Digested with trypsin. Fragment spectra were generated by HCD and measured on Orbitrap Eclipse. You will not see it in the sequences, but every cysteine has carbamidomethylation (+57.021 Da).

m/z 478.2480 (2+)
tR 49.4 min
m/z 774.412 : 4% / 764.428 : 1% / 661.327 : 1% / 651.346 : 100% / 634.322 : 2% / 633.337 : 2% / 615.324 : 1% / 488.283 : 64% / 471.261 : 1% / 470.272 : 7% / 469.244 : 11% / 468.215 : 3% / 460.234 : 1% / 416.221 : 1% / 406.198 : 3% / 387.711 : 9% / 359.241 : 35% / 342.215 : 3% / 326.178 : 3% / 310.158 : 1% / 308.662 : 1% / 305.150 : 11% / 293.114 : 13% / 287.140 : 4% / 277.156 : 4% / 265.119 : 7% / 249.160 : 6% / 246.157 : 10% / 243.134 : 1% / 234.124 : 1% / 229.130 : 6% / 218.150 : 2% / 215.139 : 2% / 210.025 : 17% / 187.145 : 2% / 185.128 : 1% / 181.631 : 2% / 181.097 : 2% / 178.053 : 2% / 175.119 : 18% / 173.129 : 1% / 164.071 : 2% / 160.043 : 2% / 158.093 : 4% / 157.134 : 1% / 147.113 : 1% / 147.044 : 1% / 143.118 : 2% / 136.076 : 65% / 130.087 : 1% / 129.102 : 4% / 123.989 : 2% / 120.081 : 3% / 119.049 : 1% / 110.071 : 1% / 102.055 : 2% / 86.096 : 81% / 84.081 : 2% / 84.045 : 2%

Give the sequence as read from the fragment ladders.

The precursor is at m/z 478.2480, its charge is 2+, and its neutral mass is 954.481 Da.

From the C-terminus, the y series, with water plus one proton (19.018) as its origin:
y1 175.119: +156.101 = R
y2 246.157: +71.038 = A
y3 359.241: +113.084 = L/I
y4 488.283: +129.042 = E
y5 651.346: +163.063 = Y
y6 764.428: +113.082 = L/I
From the end of the y ladder to the whole peptide (MH+): 191.06 = Y with the terminal +27.99

The b series is read from the N-terminus and starts from a proton (1.007):
b? 305.150: +304.143 = a gap that this step does not resolve
b? 468.215: +163.065 = Y

Spectrum assigned to [Formyl]-YLYEIAR (calc. 954.481 Da). The masses do not tell L from I, so that choice is not read from the ladders.

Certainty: 85%
Fragment annotation: 84.045 is imm. E-H2O, 86.096 is imm. L/I, 102.055 is imm. E, 136.076 is imm. Y, 157.134 is internal IA-CO, 158.093 is y1-NH3, 164.071 is a1, 175.119 is y1, 185.128 is internal IA, 215.139 is internal EI-CO, 229.130 is y2-NH3, 243.134 is internal EI, 246.157 is y2, 265.119 is internal YE-CO, 277.156 is a2, 287.140 is b2-H2O, 293.114 is internal YE, 305.150 is b2, 326.178 is y5++, 342.215 is y3-NH3, 359.241 is y3, 406.198 is internal LYE, 468.215 is b3, 469.244 is precursor-H2O++, 470.272 is y4-H2O, 471.261 is y4-NH3, 488.283 is y4, 633.337 is y5-H2O, 634.322 is y5-NH3, 651.346 is y5, 764.428 is y6